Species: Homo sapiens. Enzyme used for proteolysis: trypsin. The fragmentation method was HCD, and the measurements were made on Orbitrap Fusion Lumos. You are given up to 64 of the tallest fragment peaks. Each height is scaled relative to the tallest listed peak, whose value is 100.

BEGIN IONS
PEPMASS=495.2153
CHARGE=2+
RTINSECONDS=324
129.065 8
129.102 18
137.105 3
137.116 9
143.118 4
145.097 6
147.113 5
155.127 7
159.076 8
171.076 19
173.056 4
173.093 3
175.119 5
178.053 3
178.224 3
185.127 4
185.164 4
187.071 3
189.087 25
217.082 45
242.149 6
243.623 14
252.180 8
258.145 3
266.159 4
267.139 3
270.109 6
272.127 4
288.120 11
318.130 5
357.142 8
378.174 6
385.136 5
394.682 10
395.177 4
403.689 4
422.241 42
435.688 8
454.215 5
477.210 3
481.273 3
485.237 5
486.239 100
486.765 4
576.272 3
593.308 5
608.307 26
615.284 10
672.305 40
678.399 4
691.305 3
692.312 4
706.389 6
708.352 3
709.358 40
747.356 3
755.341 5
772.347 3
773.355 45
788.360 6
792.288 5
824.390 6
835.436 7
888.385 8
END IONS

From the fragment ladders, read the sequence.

Precursor m/z = 495.2153, charge = 2+, neutral mass = 988.416 Da.

From a start of water plus a proton (19.018), the y ions read from the C-terminal end:
y1 185.127: +166.109 = R(+10.01)
y2 242.149: +57.022 = G
y4 486.239: +244.090 = a mass that would fit M(+15.99) + P
y5 615.284: +129.045 = E
y6 672.305: +57.021 = G
y7 773.355: +101.050 = T
y8 888.385: +115.030 = D
What remains between the final y ion and the whole peptide (MH+)? 101.04 = T

Series: b; read from: N-terminus; start: a proton (1.007):
b2 217.082: +216.075 = a mass that would fit D + T, or E + S
b3 318.130: +101.048 = T

Reading, N- to C-terminus: TDTGE(244.090 Da)GR[Label:13C(6)15N(4)] (unresolved stretches are given as masses).

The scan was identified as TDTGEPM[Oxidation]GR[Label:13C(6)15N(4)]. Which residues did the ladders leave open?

PM[Oxidation] weighs 244.088, for the gap of 244.090.
Total: 988.416 Da calculated, 988.416 Da from the precursor.

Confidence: near certain
What each peak is:
159.076: TG internal
185.127: y1+
187.071: GE internal
189.087: a2+
217.082: b2+
242.149: y2+
243.623: y4++
270.109: TGE-H2O internal
288.120: TGE internal
318.130: b3+
357.142: b4-H2O+
378.174: y7-H2O++
422.241: y4-CH4SO+
435.688: y8-H2O++
486.239: y4+
608.307: y6-CH4SO+
615.284: y5+
672.305: y6+
755.341: y7-H2O+
773.355: y7+
888.385: y8+